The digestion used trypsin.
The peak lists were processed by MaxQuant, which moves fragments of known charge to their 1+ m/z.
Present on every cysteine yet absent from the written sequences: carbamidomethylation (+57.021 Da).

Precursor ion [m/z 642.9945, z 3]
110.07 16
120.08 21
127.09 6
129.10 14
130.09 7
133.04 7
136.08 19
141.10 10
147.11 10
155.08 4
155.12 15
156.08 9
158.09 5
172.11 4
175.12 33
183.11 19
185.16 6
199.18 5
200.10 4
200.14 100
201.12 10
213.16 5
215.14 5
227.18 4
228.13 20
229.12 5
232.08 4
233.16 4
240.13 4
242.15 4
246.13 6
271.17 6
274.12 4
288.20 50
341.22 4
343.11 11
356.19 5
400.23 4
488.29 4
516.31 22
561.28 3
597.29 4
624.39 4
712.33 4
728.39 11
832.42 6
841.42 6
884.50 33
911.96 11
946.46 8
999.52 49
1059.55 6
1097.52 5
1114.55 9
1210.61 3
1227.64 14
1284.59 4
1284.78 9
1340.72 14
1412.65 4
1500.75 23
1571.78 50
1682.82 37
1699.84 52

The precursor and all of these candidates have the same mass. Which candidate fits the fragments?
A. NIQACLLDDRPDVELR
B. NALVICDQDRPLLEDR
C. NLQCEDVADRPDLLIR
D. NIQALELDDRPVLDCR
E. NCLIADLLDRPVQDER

Candidate A.

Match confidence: 99%
Matched peaks: 200.14 -> a2+, 1699.84 -> y14+, 1571.78 -> y13+, 288.20 -> y2+, 999.52 -> y8+, 1682.82 -> y14-NH3+, 884.50 -> y7+, 175.12 -> y1+, 1500.75 -> y12+, 516.31 -> y4+, 228.13 -> b2+, 1340.72 -> y11+, 1227.64 -> y10+, 728.39 -> y6+, 201.12 -> int. LD-CO, 1114.55 -> y9+, 133.04 -> Imm-C(cam), 246.13 -> int. CL-CO, 271.17 -> y2-NH3+, 841.42 -> y14-H2O++, 1097.52 -> y9-NH3+, 199.18 -> int. LL-CO, 229.12 -> int. LD, 356.19 -> b3+, 158.09 -> y1-NH3+, 172.11 -> int. QA-CO, 232.08 -> int. AC, 200.10 -> int. QA, 242.15 -> int. IQ, 227.18 -> int. LL, 274.12 -> int. CL, 1210.61 -> y10-NH3+